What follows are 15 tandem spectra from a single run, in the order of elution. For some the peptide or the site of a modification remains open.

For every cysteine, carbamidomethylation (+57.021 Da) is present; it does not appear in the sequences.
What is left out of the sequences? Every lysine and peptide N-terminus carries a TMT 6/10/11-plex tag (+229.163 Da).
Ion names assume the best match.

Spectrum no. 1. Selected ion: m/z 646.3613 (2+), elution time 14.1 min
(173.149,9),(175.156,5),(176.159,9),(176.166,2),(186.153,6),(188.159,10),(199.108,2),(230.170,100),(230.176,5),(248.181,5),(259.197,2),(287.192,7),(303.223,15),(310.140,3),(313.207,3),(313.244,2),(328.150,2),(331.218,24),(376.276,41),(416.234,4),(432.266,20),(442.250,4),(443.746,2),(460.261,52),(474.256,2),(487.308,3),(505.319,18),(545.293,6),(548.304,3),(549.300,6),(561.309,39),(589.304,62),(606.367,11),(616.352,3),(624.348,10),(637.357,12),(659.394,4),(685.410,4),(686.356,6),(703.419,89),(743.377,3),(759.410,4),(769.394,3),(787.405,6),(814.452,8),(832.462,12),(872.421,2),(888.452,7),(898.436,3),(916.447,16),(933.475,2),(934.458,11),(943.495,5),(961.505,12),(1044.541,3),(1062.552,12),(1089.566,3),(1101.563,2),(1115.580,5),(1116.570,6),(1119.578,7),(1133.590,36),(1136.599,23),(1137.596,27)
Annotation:
- intact tag, 230.170
- y4, 703.419
- b3, 589.304
- b2, 460.261
- y1, 376.276
- a3, 561.309
- b1, 331.218
- a2, 432.266
- y2, 505.319
- b6, 916.447
- a1, 303.223
- y5, 832.462
- p-H2O(2+), 637.357
- y6, 961.505
- y3, 606.367
- y5-H2O, 814.452
- a6, 888.452
- b5, 787.405
- b4, 686.356
- y6-H2O, 943.495
- y4-H2O, 685.410
- a5, 759.410
- b2-H2O, 442.250
- internal-EPT-H2O, 310.140
- y2-H2O, 487.308
- b6-H2O, 898.436
- b5-H2O, 769.394
- internal-EPT, 328.150
- internal-PT, 199.108
ID: TEEPTEK
Probability: 99%

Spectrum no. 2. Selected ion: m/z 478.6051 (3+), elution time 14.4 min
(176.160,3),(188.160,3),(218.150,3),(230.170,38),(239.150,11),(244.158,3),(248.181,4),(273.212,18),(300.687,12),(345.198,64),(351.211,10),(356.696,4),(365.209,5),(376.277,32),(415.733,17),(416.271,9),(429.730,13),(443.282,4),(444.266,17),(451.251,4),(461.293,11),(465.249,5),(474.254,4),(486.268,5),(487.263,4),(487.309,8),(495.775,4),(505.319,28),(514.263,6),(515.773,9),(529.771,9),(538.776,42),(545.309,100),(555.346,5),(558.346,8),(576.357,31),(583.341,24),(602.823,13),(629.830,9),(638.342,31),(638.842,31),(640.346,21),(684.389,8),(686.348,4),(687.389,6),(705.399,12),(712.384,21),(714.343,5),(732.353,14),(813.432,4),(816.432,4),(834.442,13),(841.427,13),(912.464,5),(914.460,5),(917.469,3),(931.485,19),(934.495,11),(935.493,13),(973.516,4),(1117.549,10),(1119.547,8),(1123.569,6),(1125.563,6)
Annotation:
- y7(2+), 545.309
- b1, 345.198
- intact tag, 230.170
- y1, 376.277
- y3, 576.357
- y2, 505.319
- b3-NH3, 583.341
- b4-NH3, 712.384
- b2, 444.266
- b5(2+), 429.730
- b5-NH3, 841.427
- y5, 834.442
- b3(2+), 300.687
- y4, 705.399
- a2, 416.271
- b7(2+), 529.771
- y2-H2O, 487.309
- y3-H2O, 558.346
- y4-H2O, 687.389
- internal-VREE, 514.263
- b4(2+), 365.209
- b6-NH3, 912.464
- b6(2+), 465.249
- b4-NH3(2+), 356.696
- y6-NH3(2+), 487.263
- y5-H2O, 816.432
- y6-NH3, 973.516
- y6(2+), 495.775
- y2-H2O(2+), 244.158
ID: DVREEAEK
Probability: 99%

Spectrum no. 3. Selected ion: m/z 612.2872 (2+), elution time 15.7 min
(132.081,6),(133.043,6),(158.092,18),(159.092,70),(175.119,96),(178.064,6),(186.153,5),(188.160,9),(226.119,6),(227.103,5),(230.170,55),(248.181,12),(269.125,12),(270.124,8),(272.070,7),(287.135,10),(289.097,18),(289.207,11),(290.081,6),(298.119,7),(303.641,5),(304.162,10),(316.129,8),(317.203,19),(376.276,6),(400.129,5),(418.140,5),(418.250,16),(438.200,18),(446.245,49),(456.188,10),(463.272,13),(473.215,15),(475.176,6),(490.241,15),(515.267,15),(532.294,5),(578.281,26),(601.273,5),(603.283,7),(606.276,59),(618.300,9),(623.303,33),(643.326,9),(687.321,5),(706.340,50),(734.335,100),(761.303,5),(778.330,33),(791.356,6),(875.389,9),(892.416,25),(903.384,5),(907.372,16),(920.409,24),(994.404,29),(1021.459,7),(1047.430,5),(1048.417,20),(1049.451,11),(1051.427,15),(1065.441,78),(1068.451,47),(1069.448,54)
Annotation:
- b4, 734.335
- y1, 175.119
- W immonium, 159.092
- b3, 606.276
- intact tag, 230.170
- a4, 706.340
- b2, 446.245
- y5, 778.330
- a3, 578.281
- a5, 892.416
- b5, 920.409
- b1, 317.203
- y1-NH3, 158.092
- internal-CQ, 289.097
- a2, 418.250
- y6, 907.372
- y3-NH3, 473.215
- y3, 490.241
- b6, 1049.451
- a1, 289.207
- y2-NH3, 287.135
- y2, 304.162
- y4, 618.300
- internal-WE, 316.129
- internal-EC-H2O, 272.070
- p-H2O(2+), 603.283
- a6, 1021.459
- internal-WE-H2O, 298.119
- internal-EC, 290.081
- C(cam) immonium, 133.043
- internal-CQW, 475.176
- y5-NH3, 761.303
- b5-NH3, 903.384
- internal-ECQ-H2O, 400.129
- y4-NH3, 601.273
- internal-ECQ, 418.140
ID: SECQWER
Probability: 99%

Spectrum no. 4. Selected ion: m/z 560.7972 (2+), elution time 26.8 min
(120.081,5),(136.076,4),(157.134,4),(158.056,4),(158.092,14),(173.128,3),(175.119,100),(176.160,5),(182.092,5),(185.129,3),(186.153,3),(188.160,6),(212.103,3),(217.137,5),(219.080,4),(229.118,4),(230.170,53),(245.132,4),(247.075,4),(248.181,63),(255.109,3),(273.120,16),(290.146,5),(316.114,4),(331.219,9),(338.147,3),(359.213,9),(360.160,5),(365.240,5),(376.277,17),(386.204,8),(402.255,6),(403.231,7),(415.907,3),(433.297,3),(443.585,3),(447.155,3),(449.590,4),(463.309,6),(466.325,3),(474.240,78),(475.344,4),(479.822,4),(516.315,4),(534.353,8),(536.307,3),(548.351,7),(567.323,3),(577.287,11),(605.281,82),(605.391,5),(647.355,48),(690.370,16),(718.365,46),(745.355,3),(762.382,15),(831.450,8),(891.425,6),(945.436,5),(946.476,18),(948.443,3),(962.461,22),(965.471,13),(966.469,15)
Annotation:
- y1, 175.119
- b3, 605.281
- b2, 474.240
- intact tag, 230.170
- y5, 647.355
- b4, 718.365
- b6, 946.476
- y2-NH3, 273.120
- a4, 690.370
- y6, 762.382
- y1-NH3, 158.092
- a3, 577.287
- b1, 359.213
- a1, 331.219
- y3-NH3, 386.204
- b5, 831.450
- y3, 403.231
- y2, 290.146
- internal-DMI, 360.160
- internal-MI-CO, 217.137
- internal-ID, 229.118
- internal-MI, 245.132
- internal-DM, 247.075
- internal-DM-CO, 219.080
- y4, 516.315
- y6-NH3, 745.355
ID: EDMIIDR
Probability: 99%

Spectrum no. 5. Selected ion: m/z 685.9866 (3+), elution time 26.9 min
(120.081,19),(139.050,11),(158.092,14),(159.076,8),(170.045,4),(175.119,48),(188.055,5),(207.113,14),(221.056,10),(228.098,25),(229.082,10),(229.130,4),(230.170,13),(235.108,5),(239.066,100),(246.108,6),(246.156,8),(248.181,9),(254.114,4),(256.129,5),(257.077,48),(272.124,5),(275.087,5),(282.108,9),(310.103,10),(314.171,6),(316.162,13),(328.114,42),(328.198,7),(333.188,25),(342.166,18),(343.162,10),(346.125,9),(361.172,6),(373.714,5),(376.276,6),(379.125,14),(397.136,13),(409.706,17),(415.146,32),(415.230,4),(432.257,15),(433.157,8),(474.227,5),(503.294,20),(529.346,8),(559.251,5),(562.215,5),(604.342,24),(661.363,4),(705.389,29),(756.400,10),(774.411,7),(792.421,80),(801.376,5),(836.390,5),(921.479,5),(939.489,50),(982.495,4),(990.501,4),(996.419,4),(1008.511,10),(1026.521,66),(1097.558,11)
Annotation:
- y1, 175.119
- F immonium, 120.081
- b5(2+), 409.706
- y1-NH3, 158.092
- intact tag, 230.170
- b6(2+), 474.227
- b5-NH3, 801.376
- y7, 836.390
- y8, 996.419
ID: MREGDELCGQEEAFR
Probability: 90%

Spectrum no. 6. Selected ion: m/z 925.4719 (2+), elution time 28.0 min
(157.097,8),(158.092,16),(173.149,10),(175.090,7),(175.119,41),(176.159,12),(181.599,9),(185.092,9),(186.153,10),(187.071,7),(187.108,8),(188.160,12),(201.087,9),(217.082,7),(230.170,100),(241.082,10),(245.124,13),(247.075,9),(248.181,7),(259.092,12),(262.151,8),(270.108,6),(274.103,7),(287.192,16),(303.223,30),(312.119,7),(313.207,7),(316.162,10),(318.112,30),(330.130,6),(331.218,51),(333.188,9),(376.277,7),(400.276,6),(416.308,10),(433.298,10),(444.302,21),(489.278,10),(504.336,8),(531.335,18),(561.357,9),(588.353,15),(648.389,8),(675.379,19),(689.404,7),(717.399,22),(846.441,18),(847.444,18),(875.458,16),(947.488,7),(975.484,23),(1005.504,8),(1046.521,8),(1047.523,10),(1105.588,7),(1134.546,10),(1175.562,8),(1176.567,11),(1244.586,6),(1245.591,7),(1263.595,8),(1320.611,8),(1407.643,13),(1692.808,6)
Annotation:
- intact tag, 230.170
- b1, 331.218
- y1, 175.119
- a1, 303.223
- b7, 975.484
- b5, 717.399
- b2, 444.302
- y7, 675.379
- b6 M+1, 847.444
- b6, 846.441
- b3, 531.335
- y9, 875.458
- y1-NH3, 158.092
- b4, 588.353
- y2-NH3, 245.124
- internal-EE, 259.092
- b9 M+1, 1176.567
- y3-NH3, 316.162
- y5, 489.278
- a2, 416.308
- internal-EE-H2O, 241.082
- internal-EA, 201.087
- y3, 333.188
- b9, 1175.562
- y2, 262.151
- internal-VG, 157.097
- internal-SV, 187.108
- b8, 1046.521
- a7, 947.488
- a5, 689.404
- internal-GE, 187.071
- internal-EEA-H2O, 312.119
- b10-H2O M+1, 1245.591
- internal-ES, 217.082
- internal-SGE, 274.103
- internal-EEA, 330.130
- b10-H2O, 1244.586
ID: TLSGEEEAESVGVASR
Probability: 99%

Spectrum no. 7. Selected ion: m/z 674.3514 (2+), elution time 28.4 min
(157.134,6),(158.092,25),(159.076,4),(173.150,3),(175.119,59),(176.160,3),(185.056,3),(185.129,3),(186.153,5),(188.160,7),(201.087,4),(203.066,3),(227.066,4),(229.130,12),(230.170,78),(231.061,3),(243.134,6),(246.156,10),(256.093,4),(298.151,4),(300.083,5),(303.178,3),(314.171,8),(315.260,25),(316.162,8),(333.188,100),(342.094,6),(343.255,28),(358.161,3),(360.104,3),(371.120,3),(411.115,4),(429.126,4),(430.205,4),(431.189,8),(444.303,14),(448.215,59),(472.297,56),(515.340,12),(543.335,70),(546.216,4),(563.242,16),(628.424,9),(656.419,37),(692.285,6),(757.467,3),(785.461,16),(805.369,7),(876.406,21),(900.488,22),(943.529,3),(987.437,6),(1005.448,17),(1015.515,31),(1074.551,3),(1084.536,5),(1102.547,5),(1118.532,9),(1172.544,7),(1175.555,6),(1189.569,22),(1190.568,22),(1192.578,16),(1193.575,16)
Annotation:
- y3, 333.188
- intact tag, 230.170
- b3, 543.335
- y1, 175.119
- y4, 448.215
- b2, 472.297
- b4, 656.419
- b7, 1015.515
- b1, 343.255
- y1-NH3, 158.092
- a1, 315.260
- b6, 900.488
- y8, 876.406
- y9, 1005.448
- y5, 563.242
- b5, 785.461
- a2, 444.303
- y2-NH3, 229.130
- a3, 515.340
- y2, 246.156
- a4, 628.424
- y4-NH3, 431.189
- internal-EAI, 314.171
- y3-NH3, 316.162
- y7, 805.369
- internal-AI-CO, 157.134
- internal-IE, 243.134
- y6, 692.285
- y9-H2O, 987.437
- internal-EDD-H2O, 342.094
- b8, 1102.547
- b8-H2O, 1084.536
- y4-H2O, 430.205
- y5-NH3, 546.216
- internal-SA, 159.076
- internal-EA, 201.087
- internal-EDD, 360.104
- a5, 757.467
- a8, 1074.551
- internal-DS-H2O, 185.056
- internal-AI, 185.129
- internal-IED, 358.161
- internal-DD, 231.061
- internal-DS, 203.066
ID: LEAIEDDSAR
Probability: 99%

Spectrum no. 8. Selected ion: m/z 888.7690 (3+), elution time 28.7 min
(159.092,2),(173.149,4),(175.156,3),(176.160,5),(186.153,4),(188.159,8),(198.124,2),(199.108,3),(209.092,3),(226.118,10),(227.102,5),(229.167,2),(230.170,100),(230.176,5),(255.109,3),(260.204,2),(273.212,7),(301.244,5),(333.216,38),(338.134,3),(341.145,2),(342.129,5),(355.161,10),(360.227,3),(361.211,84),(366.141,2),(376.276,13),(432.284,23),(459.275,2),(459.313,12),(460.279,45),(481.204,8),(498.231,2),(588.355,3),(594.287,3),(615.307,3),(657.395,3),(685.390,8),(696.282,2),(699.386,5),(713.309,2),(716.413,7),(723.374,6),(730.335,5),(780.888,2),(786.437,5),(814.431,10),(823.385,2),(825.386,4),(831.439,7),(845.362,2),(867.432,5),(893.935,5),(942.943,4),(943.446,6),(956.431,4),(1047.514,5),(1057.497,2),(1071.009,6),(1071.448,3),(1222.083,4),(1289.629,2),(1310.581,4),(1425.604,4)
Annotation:
- intact tag, 230.170
- b1, 361.211
- b2, 460.279
- a1, 333.216
- a2, 432.284
- y1, 376.276
- y2-CH4SO, 459.313
- internal-PQ, 226.118
- b5, 814.431
- internal-PQE, 355.161
- b4, 685.390
- y5-CH4SO, 831.439
- y4-CH4SO, 716.413
- b14(2+) M+1, 943.446
- internal-PED, 342.129
- p-CH4SO(3+), 867.432
- internal-EP, 227.102
- y7-CH4SO, 1047.514
- a5, 786.437
- b14(2+), 942.943
- y3-CH4SO, 588.355
- internal-EP-CO, 199.108
- internal-EP-H2O, 209.092
- a4, 657.395
- internal-PQ-CO, 198.124
- internal-PEDR, 498.231
- internal-PQEPED, 696.282
ID: MVPQEPEDRLETDDQEM[Oxidation]K
Probability: 90%

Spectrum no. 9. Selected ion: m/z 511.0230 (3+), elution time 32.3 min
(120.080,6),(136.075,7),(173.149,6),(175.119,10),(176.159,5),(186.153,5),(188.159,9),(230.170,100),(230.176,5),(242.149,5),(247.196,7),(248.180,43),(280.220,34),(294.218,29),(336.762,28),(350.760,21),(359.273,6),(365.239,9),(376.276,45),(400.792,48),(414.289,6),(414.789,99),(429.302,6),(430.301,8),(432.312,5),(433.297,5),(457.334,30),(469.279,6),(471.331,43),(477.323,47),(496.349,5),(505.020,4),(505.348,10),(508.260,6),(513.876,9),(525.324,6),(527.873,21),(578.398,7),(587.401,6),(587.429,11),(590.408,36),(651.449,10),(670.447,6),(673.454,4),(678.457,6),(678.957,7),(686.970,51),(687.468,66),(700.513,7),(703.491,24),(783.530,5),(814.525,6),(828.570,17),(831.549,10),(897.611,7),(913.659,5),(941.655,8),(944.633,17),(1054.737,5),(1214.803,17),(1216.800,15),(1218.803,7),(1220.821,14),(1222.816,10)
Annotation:
- intact tag, 230.170
- b3(2+), 414.789
- y2, 477.323
- y1, 376.276
- b4(2+), 471.331
- y3, 590.408
- b1(2+), 294.218
- y4, 703.491
- b5(2+), 527.873
- b2(2+), 350.760
- b3, 828.570
- y6, 944.633
- b1, 587.429
- p-NH3(3+), 505.348
- y5, 831.549
- b4, 941.655
- b6(2+), 578.398
- b2, 700.513
- y5-NH3, 814.525
- internal-LQ, 242.149
- b5, 1054.737
- a4, 913.659
- p-H2O(3+), 505.020
ID: KLQLLTK
Probability: 99%

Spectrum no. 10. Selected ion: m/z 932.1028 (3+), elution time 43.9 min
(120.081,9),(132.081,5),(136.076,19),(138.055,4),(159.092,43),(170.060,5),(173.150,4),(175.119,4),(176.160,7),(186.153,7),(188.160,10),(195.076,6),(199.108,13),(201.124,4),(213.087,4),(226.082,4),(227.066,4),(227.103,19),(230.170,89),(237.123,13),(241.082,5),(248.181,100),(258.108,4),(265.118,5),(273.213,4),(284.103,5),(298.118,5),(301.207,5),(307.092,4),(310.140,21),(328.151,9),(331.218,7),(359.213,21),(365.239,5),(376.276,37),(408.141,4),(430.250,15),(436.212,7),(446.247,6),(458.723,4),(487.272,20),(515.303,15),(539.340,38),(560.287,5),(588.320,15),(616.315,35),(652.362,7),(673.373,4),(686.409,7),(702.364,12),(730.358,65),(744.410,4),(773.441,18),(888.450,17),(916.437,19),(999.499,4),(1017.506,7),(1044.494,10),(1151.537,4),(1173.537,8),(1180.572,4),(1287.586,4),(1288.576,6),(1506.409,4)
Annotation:
- intact tag, 230.170
- b5, 730.358
- W immonium, 159.092
- y2, 539.340
- y1, 376.276
- b4, 616.315
- b1, 359.213
- internal-PET-H2O, 310.140
- b3, 487.272
- b6, 916.437
- internal-PE, 227.103
- Y immonium, 136.076
- y4, 773.441
- b2, 430.250
- a4, 588.320
- internal-PE-CO, 199.108
- internal-TY-CO, 237.123
- a5, 702.364
- b7, 1044.494
- F immonium, 120.081
- internal-PET, 328.151
- b8, 1173.537
- y6, 1017.506
- a1, 331.218
- y3, 686.409
- internal-TY, 265.118
- b9, 1287.586
- internal-QE, 258.108
- y7, 1180.572
- y6-H2O, 999.499
- internal-YED, 408.141
ID: EAGENWQENPETYEDSFYK
Probability: 99%

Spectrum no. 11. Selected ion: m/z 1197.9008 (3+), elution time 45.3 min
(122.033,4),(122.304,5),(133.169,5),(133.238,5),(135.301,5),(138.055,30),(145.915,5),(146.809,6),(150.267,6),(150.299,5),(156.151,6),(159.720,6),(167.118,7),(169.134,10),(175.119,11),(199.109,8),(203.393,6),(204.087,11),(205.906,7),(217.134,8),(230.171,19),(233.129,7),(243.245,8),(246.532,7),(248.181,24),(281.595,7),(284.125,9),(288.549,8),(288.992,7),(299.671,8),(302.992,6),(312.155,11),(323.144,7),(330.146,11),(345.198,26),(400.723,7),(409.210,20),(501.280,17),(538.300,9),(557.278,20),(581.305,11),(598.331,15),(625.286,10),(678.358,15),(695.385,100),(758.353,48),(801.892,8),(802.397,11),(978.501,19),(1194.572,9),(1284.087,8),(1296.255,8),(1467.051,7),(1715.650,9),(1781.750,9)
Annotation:
- y7, 695.385
- b5, 758.353
- b1, 345.198
- b3, 557.278
- internal-PPVD, 409.210
- y10, 978.501
- intact tag, 230.171
- y5, 501.280
- y6, 598.331
- y7-NH3, 678.358
- y6-NH3, 581.305
- y1, 175.119
- y16(2+) M+1, 802.397
- internal-PVD, 312.155
- internal-PPVDSE, 625.286
- internal-EPG, 284.125
- y12, 1194.572
- y6(2+), 299.671
- y16(2+), 801.892
ID: DPDSNPYSLLDTSEPEPPVDSEPGEPPPASAR
Probability: 90%

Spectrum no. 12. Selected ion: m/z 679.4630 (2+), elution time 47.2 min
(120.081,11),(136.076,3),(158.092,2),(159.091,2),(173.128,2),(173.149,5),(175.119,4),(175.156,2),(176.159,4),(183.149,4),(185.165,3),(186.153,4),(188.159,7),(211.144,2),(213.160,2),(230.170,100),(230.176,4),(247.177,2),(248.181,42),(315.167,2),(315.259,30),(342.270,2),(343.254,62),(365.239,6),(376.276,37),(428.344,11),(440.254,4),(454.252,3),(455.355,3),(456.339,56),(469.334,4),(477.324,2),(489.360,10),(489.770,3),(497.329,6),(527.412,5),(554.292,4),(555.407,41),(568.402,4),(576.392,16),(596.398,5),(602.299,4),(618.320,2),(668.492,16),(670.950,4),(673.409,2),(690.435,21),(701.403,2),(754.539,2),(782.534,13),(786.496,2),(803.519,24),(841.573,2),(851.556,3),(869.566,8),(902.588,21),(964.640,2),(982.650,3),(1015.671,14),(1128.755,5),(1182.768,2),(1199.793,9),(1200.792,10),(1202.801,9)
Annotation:
- intact tag, 230.170
- b1, 343.254
- b2, 456.339
- b3, 555.407
- y1, 376.276
- a1, 315.259
- y5, 803.519
- y4, 690.435
- y6, 902.588
- y3, 576.392
- b4, 668.492
- y7, 1015.671
- b5, 782.534
- a2, 428.344
- y2, 489.360
- b6, 869.566
- a3, 527.412
- p-NH3(2+), 670.950
- b7, 982.650
- internal-IV-CO, 185.165
- b6-H2O, 851.556
- internal-IV, 213.160
- b7-H2O, 964.640
- internal-LNS, 315.167
- a6, 841.573
- a5, 754.539
- y4-NH3, 673.409
- y5-NH3, 786.496
ID: LIVLNSLK
Probability: 50%
Runners-up: LLVLNSLK (confidence 50%)
Mass alone cannot separate the I and L versions.

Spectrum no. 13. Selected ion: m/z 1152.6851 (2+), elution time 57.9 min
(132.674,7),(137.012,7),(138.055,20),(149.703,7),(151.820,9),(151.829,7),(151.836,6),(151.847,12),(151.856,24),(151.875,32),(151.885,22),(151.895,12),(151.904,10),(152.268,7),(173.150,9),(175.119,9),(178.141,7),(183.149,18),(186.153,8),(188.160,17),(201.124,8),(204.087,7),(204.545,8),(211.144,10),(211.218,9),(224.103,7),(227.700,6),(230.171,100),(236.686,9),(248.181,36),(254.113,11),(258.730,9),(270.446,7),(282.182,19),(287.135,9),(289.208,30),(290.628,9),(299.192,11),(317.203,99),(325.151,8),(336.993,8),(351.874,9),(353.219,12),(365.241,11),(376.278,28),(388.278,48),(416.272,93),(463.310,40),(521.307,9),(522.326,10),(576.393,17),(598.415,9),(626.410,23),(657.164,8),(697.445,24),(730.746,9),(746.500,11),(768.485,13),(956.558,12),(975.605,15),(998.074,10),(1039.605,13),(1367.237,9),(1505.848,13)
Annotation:
- intact tag, 230.171
- b1, 317.203
- b2, 416.272
- a2, 388.278
- y2, 463.310
- a1, 289.208
- y1, 376.278
- b5, 697.445
- b4, 626.410
- internal-PLA, 282.182
- internal-PL-CO, 183.149
- y3, 576.393
- y7, 975.605
- b6, 768.485
- b9-CH4SO, 1039.605
- b8, 956.558
- internal-PLAA, 353.219
- y5, 746.500
- internal-PL, 211.144
- internal-TQG, 287.135
- a4, 598.415
- internal-IS, 201.124
ID: SVPLAATSM[Oxidation]LITQGLISK
Probability: 99%

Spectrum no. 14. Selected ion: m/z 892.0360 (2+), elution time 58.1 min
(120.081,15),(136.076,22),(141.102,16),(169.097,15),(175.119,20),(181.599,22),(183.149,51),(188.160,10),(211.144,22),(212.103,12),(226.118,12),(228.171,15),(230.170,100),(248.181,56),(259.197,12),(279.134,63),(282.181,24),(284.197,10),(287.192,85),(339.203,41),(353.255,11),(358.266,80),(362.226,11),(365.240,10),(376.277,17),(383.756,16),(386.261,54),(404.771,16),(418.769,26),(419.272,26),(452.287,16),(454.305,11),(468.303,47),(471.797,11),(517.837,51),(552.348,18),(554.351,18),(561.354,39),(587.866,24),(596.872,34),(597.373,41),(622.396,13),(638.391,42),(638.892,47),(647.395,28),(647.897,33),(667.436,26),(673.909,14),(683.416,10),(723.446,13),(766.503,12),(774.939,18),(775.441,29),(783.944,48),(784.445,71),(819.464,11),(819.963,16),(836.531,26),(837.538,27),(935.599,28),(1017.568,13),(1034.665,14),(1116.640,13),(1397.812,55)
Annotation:
- intact tag, 230.170
- b1, 287.192
- a2, 358.266
- y14, 1397.812
- b2, 386.261
- b7, 837.538
- b5, 667.436
- internal-PAL, 282.181
- y1, 175.119
- b4, 554.351
- internal-PALVA, 452.287
- y10, 1017.568
- y11, 1116.640
- b6, 766.503
- a1, 259.197
- internal-ALV, 284.197
ID: GVPALVALVASSQSVR
Probability: 90%

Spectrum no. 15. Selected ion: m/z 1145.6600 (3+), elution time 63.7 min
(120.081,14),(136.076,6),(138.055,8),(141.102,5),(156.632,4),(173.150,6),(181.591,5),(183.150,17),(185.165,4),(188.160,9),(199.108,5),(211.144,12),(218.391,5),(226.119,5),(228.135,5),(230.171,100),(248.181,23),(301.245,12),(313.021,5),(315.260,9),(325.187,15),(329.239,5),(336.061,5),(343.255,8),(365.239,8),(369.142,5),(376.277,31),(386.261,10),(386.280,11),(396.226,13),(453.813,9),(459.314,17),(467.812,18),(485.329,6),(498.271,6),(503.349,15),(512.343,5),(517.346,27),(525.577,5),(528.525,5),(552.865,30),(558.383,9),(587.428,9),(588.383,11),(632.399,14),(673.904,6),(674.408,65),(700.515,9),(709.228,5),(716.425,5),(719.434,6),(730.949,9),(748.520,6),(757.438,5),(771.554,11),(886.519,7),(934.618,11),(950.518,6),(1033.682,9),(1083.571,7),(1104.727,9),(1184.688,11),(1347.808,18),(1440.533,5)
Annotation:
- intact tag, 230.171
- b9(2+), 674.408
- y1, 376.277
- b6(2+), 552.865
- b5(2+), 517.346
- b4(2+), 467.812
- b9, 1347.808
- y2-CH4SO, 459.314
- internal-PIN, 325.187
- F immonium, 120.081
- internal-APIN, 396.226
- b7(2+), 588.383
- b3, 771.554
- y10-CH4SO, 1184.688
- b3(2+), 386.280
- b4, 934.618
- b6, 1104.727
- b10(2+), 730.949
- y3-CH4SO, 558.383
- b5, 1033.682
- b2, 700.515
- b1, 587.428
- y6-CH4SO, 886.519
- y6, 950.518
- Y immonium, 136.076
- internal-IGG, 228.135
ID: KLAYVAAGDLAPINAFIGGLAAQEVM[Oxidation]K
Probability: 90%

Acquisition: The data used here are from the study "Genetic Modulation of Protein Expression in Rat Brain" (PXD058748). Species sampled: Rattus norvegicus. Recorded for this sample: material: whole brain. Peptides were generated by digestion with trypsin. Fragmentation: HCD; instrument: Orbitrap Fusion.